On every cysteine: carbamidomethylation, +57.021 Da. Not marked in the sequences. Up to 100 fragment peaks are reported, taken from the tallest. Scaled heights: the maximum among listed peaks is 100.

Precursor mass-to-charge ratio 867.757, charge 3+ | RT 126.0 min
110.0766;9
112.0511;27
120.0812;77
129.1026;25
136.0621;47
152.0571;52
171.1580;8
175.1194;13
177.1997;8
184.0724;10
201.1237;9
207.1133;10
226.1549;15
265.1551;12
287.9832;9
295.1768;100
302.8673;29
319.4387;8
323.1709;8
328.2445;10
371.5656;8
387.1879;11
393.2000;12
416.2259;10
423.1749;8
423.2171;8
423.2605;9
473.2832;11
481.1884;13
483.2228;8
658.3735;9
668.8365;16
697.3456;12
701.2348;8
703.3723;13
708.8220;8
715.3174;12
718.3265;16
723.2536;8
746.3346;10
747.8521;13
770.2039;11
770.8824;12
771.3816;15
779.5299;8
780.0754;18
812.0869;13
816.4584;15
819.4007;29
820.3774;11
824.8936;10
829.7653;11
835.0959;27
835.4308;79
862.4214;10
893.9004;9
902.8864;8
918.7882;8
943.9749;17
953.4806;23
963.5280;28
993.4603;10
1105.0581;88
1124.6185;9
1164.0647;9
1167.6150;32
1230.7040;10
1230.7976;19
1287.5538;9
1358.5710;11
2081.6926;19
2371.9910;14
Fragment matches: imm F (120.0812) | y1 (175.1194) | b3-H3PO4 (295.1768) | PGPA internal (323.1709) | y4 (473.2832) | b13-H3PO4++ (668.8365) | b14-H3PO4++ (697.3456) | y6 (703.3723) | b13-H2O++ (708.8220) | b7 (715.3174) | b14++ (746.3346) | b15-H3PO4++ (770.8824) | b15-H3PO4++ iso1 (771.3816) | y22+++ (812.0869) | y7 (816.4584) | prec-H3PO4+++ (835.0959) | prec-H3PO4+++ iso1 (835.4308) | y16++ (943.9749) | y8 (963.5280) | y20++ (1105.0581) | y10 (1167.6150)
Likeliest peptide: S(+79.97)PKPGPAPHDQELGFFLETGLQR - 90%
Modifications: phosphorylation on S1
Calculated monoisotopic mass: 2600.2425 Da
Share of listed intensity explained: 46%
Bonds covered: 10 of 22
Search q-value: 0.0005
From protein: Tetratricopeptide repeat protein 7B (TTC7B, Q86TV6)
Position in protein: 202-224
Neutral mass: 2600.249 Da
Order taken from the database: P2-K3, P4-A7, P8-L13, E18-T19, G20-Q22

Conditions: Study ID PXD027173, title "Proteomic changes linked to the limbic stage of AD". Sample from Homo sapiens. The sample: material: brain tissue, entorhinal cortex; clinical group: Alzheimer's disease (Braak stage III-IV); extract: Fe(III)-IMAC phosphopeptide enrichment. Protein digestion was performed with trypsin. The spectra come from Q Exactive HF, and fragmentation was by HCD.